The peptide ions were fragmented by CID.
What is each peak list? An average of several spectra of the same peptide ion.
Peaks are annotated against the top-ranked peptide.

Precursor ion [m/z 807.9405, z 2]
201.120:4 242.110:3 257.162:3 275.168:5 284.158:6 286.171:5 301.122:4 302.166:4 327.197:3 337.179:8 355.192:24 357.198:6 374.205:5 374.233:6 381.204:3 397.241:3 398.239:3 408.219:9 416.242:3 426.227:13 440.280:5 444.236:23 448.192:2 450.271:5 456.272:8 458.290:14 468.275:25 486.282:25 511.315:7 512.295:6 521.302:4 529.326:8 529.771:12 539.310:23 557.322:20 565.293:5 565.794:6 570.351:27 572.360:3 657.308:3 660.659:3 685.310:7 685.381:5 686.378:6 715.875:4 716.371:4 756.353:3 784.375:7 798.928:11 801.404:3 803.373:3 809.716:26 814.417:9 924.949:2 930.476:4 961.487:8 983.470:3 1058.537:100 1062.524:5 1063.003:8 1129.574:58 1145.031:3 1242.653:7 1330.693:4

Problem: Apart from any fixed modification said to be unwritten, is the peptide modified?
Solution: Modifications to report: none.

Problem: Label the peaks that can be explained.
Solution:
- 275.168: y2 +QK
- 374.233: y3 +V
- 570.351: y5 +PV
- 685.381: y6 +D
- 814.417: y7 +E
- 961.487: y8 +F
- 1058.537: y9 +P
- 529.771: y9(2+)
- 1129.574: y10 +A
- 565.293: y10(2+)
- 1242.653: y11 +I
- 715.875: y13(2+) +TS
- 286.171: b3 +IAT
- 486.282: b5 +SI
- 557.322: b6 +A
- 930.476: b9 +PFE
- 257.162: y2-H2O
- 456.272: y4-NH3
- 355.192: b4-H2O
- 468.275: b5-H2O
- 539.310: b6-H2O
- 458.290: a5
- 529.326: a6
- 798.928: precursor-H2O(2+)
- 201.120: int. SI
- 284.158: int. TSI-H2O
- 302.166: int. TSI
- 327.197: int. VVQ
- 685.310: int. PFEDPV
- 565.794: y10(2+) iso1
- 716.371: y13(2+) iso1

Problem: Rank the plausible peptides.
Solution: IATSIAPFEDPVVQK
Reliability: very high